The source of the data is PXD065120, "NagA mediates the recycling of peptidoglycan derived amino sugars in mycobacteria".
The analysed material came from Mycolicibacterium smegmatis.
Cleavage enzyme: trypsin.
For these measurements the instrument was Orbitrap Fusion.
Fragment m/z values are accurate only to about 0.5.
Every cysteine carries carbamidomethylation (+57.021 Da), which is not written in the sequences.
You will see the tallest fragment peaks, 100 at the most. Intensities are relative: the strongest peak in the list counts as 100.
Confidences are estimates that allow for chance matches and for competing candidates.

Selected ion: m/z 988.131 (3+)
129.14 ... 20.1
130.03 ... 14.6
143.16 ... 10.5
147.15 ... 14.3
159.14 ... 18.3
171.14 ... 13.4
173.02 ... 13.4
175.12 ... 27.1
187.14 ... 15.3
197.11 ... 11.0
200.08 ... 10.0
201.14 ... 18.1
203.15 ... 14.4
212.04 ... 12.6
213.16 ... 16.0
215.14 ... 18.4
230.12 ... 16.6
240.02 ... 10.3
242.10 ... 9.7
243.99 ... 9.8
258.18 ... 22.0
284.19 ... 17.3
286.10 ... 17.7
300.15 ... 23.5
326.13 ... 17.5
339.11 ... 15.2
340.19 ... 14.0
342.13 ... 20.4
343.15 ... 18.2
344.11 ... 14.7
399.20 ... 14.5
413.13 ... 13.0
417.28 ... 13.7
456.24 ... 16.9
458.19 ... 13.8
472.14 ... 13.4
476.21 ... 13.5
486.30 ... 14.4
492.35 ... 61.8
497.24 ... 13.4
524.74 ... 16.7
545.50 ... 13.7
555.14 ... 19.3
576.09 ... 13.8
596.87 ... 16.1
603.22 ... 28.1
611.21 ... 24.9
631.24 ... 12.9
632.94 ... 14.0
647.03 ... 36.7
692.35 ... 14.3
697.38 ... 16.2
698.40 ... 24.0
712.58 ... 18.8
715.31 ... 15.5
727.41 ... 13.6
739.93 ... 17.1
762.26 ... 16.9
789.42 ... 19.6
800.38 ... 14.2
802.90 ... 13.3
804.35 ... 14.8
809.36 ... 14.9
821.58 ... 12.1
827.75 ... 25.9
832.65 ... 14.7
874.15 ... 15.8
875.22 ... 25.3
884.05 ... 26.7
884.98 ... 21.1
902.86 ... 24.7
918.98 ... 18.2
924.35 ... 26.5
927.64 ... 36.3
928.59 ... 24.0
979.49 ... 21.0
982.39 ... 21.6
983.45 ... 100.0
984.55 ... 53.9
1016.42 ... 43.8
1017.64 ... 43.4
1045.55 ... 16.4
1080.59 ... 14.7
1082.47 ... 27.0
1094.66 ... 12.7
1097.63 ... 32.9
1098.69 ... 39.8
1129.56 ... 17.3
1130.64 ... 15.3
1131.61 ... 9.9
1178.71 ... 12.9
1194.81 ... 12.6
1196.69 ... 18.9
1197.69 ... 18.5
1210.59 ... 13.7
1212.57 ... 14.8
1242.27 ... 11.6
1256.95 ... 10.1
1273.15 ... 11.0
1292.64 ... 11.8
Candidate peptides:
* NPMFGHIHTDAAWSSDLVPPADELADR: firm
Elemental formula: C130H192N36O42S | Matched intensity: 24% | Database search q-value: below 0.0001 | Protein match: Acyl-CoA dehydrogenase FadE36 (fadE36, I7FMQ8) | Organism: Mycolicibacterium smegmatis | Stretches of unproven order: N1-P2, M3-I7, H8-A11, S14-L17, A21-D22, E23-D26
Ions assigned:
159.14: Imm-W
175.12: y(1)
212.04: b(2)
399.20: b(7) 2+
456.24: y(4)-H2O
472.14: b(4)-H2O
492.35: y(9) 2+
603.22: y(5)
611.21: b(11) 2+
647.03: b(12) 2+
739.93: b(13) 2+
789.42: y(7)
983.45: y(9)
984.55: y(9) M+1
1082.47: y(10)